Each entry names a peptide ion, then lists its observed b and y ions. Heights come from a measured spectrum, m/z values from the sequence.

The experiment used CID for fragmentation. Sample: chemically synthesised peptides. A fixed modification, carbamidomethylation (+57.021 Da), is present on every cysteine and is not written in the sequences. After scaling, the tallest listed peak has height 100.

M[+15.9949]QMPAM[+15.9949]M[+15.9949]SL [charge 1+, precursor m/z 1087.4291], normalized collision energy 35
366.169 (I=1) y3
407.142 (I=2) b3
513.205 (I=5) y4
575.232 (I=2) b5
584.242 (I=1) y5
681.295 (I=100) y6
722.267 (I=7) b6
812.335 (I=32) y7
869.302 (I=9) b7
940.394 (I=1) y8
956.334 (I=9) b8

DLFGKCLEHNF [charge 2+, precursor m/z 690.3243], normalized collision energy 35
229.118 (I=8) b2
280.129 (I=11) y2
281.155 (I=2) b5^2+
330.161 (I=1) y5^2+
361.171 (I=1) b6^2+
376.187 (I=7) b3
410.176 (I=1) y6^2+
417.188 (I=31) y3
433.208 (I=8) b4
474.224 (I=5) y7^2+
482.234 (I=2) b8^2+
502.735 (I=25) y8^2+
546.231 (I=13) y4
550.763 (I=55) b9^2+
561.303 (I=6) b5
576.269 (I=100) y9^2+
607.785 (I=90) b10^2+
632.811 (I=42) y10^2+
659.315 (I=19) y5
721.334 (I=8) b6
819.345 (I=40) y6
834.418 (I=17) b7
947.440 (I=12) y7
963.460 (I=46) b8
1004.462 (I=48) y8
1100.519 (I=34) b9
1151.530 (I=17) y9
1214.562 (I=1) b10
1264.614 (I=1) y10

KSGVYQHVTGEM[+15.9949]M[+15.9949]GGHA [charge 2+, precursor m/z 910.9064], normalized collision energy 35
273.156 (I=1) b3
341.157 (I=2) y4
372.224 (I=2) b4
488.192 (I=2) y5
529.275 (I=1) b10^2+
535.287 (I=4) b5
579.737 (I=1) y11^2+
635.228 (I=7) y6
663.346 (I=8) b6
667.314 (I=1) b12^2+
725.298 (I=3) y13^2+
740.832 (I=1) b13^2+
764.270 (I=4) y7
769.342 (I=4) b14^2+
800.405 (I=8) b7
803.343 (I=14) y15^2+
821.292 (I=16) y8
846.859 (I=100) y16^2+
866.383 (I=34) b16^2+
899.473 (I=13) b8
922.339 (I=9) y9
1000.521 (I=12) b9
1021.408 (I=8) y10
1057.542 (I=2) b10
1158.467 (I=10) y11
1186.585 (I=9) b11
1286.525 (I=3) y12
1333.620 (I=2) b12
1449.589 (I=4) y13
1480.656 (I=2) b13
1537.677 (I=1) b14
1594.699 (I=1) b15
1605.678 (I=1) y15

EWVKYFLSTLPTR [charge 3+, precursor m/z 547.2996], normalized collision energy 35
175.119 (I=4) y1
187.113 (I=3) y3^2+
272.150 (I=2) b4^2+
276.167 (I=2) y2
294.179 (I=5) y5^2+
316.129 (I=2) b2
337.695 (I=10) y6^2+
373.219 (I=100) y3
394.237 (I=3) y7^2+
415.198 (I=4) b3
427.216 (I=5) b6^2+
467.771 (I=8) y8^2+
483.758 (I=21) b7^2+
486.303 (I=20) y4
527.274 (I=11) b8^2+
549.303 (I=1) y9^2+
577.798 (I=3) b9^2+
587.351 (I=11) y5
613.351 (I=6) y10^2+
634.340 (I=12) b10^2+
662.885 (I=10) y11^2+
674.383 (I=24) y6
682.866 (I=3) b11^2+
706.356 (I=5) b5
733.390 (I=4) b12^2+
787.467 (I=2) y7
853.424 (I=3) b6
934.536 (I=1) y8
966.508 (I=4) b7
1154.588 (I=1) b9

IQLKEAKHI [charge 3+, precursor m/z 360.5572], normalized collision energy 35
132.102 (I=7) y1
199.132 (I=1) y3^2+
234.650 (I=53) y4^2+
242.150 (I=28) b2
242.168 (I=28) b4^2+
269.161 (I=9) y2
299.171 (I=2) y5^2+
306.689 (I=5) b5^2+
342.208 (I=5) b6^2+
355.234 (I=13) b3
363.219 (I=1) y6^2+
397.256 (I=3) y3
419.761 (I=90) y7^2+
468.293 (I=3) y4
474.785 (I=71) b8^2+
483.329 (I=5) b4
483.790 (I=100) y8^2+
597.336 (I=5) y5
612.372 (I=14) b5
683.409 (I=1) b6
725.430 (I=1) y6
811.504 (I=3) b7

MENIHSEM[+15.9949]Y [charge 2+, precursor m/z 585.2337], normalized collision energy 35
182.081 (I=6) y1
261.090 (I=18) b2
313.142 (I=1) b5^2+
329.117 (I=18) y2
341.629 (I=1) y5^2+
375.133 (I=7) b3
398.171 (I=1) y6^2+
421.179 (I=3) b7^2+
455.192 (I=1) y7^2+
458.159 (I=2) y3
488.217 (I=6) b4
494.697 (I=100) b8^2+
519.714 (I=2) y8^2+
545.191 (I=15) y4
625.276 (I=18) b5
682.250 (I=17) y5
712.308 (I=5) b6
795.334 (I=6) y6
841.351 (I=26) b7
909.377 (I=35) y7
988.386 (I=27) b8
1038.420 (I=9) y8

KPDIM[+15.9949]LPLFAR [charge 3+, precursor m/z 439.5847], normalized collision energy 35
175.119 (I=2) y1
197.116 (I=2) y3^2+
226.155 (I=2) b2
246.156 (I=4) y2
301.154 (I=24) b5^2+
302.184 (I=100) y5^2+
341.182 (I=2) b3
357.696 (I=36) b6^2+
358.726 (I=8) y6^2+
393.224 (I=31) y3
406.223 (I=16) b7^2+
432.244 (I=1) y7^2+
454.266 (I=4) b4
462.765 (I=14) b8^2+
488.786 (I=2) y8^2+
506.309 (I=13) y4
536.299 (I=5) b9^2+
546.299 (I=2) y9^2+
571.818 (I=1) b10^2+
594.826 (I=3) y10^2+
601.301 (I=44) b5
603.361 (I=80) y5
714.385 (I=40) b6
716.445 (I=5) y6
811.438 (I=1) b7
863.481 (I=1) y7
924.522 (I=1) b8

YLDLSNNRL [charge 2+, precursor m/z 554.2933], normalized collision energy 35
277.155 (I=28) b2
288.203 (I=2) y2
302.164 (I=1) y5^2+
358.706 (I=1) y6^2+
392.182 (I=37) b3
402.246 (I=5) y3
416.220 (I=2) y7^2+
472.762 (I=2) y8^2+
488.746 (I=18) b8^2+
505.266 (I=14) b4
516.289 (I=20) y4
592.298 (I=7) b5
603.321 (I=59) y5
706.341 (I=1) b6
716.405 (I=24) y6
820.384 (I=1) b7
831.432 (I=100) y7
944.516 (I=3) y8
976.485 (I=1) b8

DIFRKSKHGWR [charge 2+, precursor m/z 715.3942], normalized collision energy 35
229.118 (I=1) b2
342.190 (I=1) y5^2+
361.198 (I=1) y2
374.211 (I=1) b6^2+
376.187 (I=2) b3
418.220 (I=5) y3
438.259 (I=1) b7^2+
449.754 (I=1) y7^2+
506.788 (I=1) b8^2+
527.805 (I=2) y8^2+
532.288 (I=6) b4
535.299 (I=1) b9^2+
555.279 (I=10) y4
601.339 (I=5) y9^2+
628.338 (I=10) b10^2+
657.881 (I=100) y10^2+
660.383 (I=8) b5
683.374 (I=41) y5
747.415 (I=2) b6
770.406 (I=9) y6
875.510 (I=7) b7
898.501 (I=15) y7
1012.569 (I=3) b8
1054.602 (I=1) y8
1069.590 (I=2) b9
1201.670 (I=1) y9
1255.669 (I=10) b10
1314.754 (I=1) y10